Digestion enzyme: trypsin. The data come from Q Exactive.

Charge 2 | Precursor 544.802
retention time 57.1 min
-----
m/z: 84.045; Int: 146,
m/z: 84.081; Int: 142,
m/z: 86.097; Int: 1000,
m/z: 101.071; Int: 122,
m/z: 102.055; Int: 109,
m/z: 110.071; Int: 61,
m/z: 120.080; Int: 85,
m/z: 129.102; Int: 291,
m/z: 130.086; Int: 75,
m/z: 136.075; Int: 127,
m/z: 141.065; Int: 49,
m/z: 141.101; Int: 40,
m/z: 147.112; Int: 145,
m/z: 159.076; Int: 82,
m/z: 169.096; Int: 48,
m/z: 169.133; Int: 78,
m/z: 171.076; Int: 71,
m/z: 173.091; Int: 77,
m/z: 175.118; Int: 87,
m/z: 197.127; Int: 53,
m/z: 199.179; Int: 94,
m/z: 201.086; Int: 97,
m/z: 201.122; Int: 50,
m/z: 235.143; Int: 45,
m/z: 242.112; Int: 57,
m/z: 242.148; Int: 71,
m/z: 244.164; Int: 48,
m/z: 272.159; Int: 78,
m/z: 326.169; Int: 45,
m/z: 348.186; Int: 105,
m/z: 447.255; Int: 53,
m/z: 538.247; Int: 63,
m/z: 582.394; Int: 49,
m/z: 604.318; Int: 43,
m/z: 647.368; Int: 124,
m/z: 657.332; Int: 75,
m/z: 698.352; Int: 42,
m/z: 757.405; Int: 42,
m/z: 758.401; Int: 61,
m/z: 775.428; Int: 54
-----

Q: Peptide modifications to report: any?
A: None to report.

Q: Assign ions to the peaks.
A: 147.112 = y1 +K | 348.186 = y4 +GGS | 447.255 = y5 +V | 647.368 = y7 +SL | 775.428 = y8 +Q | 201.086 = b2 +EA | 129.102 = y1-H2O | 130.086 = y1-NH3 | 272.159 = y6-NH3(2+) | 758.401 = y8-NH3 | 102.055 = a1 | 173.091 = a2 | 201.122 = SL internal | 242.148 = LQ internal | 84.045 = imm E-H2O | 84.081 = imm K-NH3 | 86.097 = imm L/I | 101.071 = imm Q

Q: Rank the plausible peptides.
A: {"EALQSLVGGSK": 0.99}

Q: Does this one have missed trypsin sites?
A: Missed cleavages: none.